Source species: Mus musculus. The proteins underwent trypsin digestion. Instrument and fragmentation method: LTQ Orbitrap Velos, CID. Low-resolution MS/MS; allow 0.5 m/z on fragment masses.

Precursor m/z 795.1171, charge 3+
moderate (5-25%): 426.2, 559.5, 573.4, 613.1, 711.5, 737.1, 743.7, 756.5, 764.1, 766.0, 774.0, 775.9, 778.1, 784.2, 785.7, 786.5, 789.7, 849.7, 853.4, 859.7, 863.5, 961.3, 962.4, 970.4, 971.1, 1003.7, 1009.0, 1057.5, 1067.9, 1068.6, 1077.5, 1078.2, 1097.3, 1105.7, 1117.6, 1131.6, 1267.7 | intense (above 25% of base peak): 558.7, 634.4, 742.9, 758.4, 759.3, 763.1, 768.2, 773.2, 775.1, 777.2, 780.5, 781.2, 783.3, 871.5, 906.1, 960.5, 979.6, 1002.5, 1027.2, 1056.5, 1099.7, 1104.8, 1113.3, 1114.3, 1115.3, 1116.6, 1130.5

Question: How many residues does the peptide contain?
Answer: Residue count: 20.

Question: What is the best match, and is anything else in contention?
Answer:
1. [TMT6plex]-TLEGQLMQHPGLGIPRPGPR (firm)

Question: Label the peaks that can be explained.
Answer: 426.2 -> y4, 558.7 -> y11^2, 573.4 -> b3, 634.4 -> b9^2, 711.5 -> b11^2, 758.4 -> b5, 853.4 -> b6-H2O or b14^2, 871.5 -> b6, 906.1 -> y17^2, 970.4 -> y18^2 or b16-H2O^2, 979.6 -> b16^2, 1002.5 -> b7, 1027.2 -> y19^2, 1056.5 -> b18^2, 1116.6 -> y11, 1117.6 -> y11 M+1, 1130.5 -> b8, 1131.6 -> b8 M+1, 1267.7 -> b9

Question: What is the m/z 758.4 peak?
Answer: The annotation at m/z 758.4 is b5, which stands for the first 5 residues (TLEGQ), charge 1+.